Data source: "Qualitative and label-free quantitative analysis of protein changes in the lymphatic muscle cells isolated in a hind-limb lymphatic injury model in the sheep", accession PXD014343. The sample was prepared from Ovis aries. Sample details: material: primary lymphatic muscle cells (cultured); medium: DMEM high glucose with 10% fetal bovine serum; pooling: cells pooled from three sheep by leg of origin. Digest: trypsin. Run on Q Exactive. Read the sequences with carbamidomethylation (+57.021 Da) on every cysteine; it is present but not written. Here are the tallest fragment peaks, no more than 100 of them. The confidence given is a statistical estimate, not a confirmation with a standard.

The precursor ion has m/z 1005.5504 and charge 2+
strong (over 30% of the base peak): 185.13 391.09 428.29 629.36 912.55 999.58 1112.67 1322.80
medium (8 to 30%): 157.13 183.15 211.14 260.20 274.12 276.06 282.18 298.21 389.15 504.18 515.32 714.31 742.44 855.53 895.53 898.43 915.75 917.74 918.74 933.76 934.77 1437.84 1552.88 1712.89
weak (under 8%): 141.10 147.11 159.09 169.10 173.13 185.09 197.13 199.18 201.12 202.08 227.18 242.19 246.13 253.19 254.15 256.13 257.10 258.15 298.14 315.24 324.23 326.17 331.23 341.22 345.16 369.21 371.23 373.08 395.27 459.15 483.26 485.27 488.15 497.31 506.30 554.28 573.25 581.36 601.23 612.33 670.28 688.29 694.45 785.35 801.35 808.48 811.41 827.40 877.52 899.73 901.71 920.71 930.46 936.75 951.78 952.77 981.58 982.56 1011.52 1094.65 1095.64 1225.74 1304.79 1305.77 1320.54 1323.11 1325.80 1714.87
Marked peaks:
  147.11 y1
  260.20 y2
  331.23 y3
  428.29 y4
  515.32 y5
  629.36 y6
  742.44 y7
  855.53 y8
  912.55 y9
  999.58 y10
  1112.67 y11
  1225.74 y12
  1322.80 y13
  1437.84 y14
  1712.89 y16
  185.13 b2
  298.21 b3
  688.29 b6
  785.35 b7
  898.43 b8
  1011.52 b9
  242.19 y2-H2O
  497.31 y5-H2O
  612.33 y6-NH3
  895.53 y9-NH3
  981.58 y10-H2O
  982.56 y10-NH3
  1094.65 y11-H2O
  1095.64 y11-NH3
  1304.79 y13-H2O
  1305.77 y13-NH3
  670.28 b6-H2O
  157.13 a2
  141.10 int(PA-CO)
  169.10 int(PA)
  173.13 int(LS-CO)
  183.15 int(PL-CO)
  185.09 int(SP)
  199.18 int(LL-CO)
  201.12 int(LS)
  202.08 int(NS)
  211.14 int(PL)
  227.18 int(LL)
  246.13 int(LC-CO)
  256.13 int(SPA)
  258.15 int(LSG)
  274.12 int(LC)
  276.06 int(CD)
  282.18 int(PAL)
  324.23 int(PLL)
  326.17 int(DPL)
  341.22 int(LLN)
  369.21 int(SPAL)
  371.23 int(LLSG)
  389.15 int(LCD)
  391.09 int(CDD)
  488.15 int(CDDP)
  504.18 int(LCDD)
Leading candidate: ALLCDDPLLSGLLNSPALK - 99%
Molecular formula: C89H152N22O28S | Precursor mass error: -0.2 ppm | Bond coverage: 16 of 18 | Precursor neutral mass: 2009.086 Da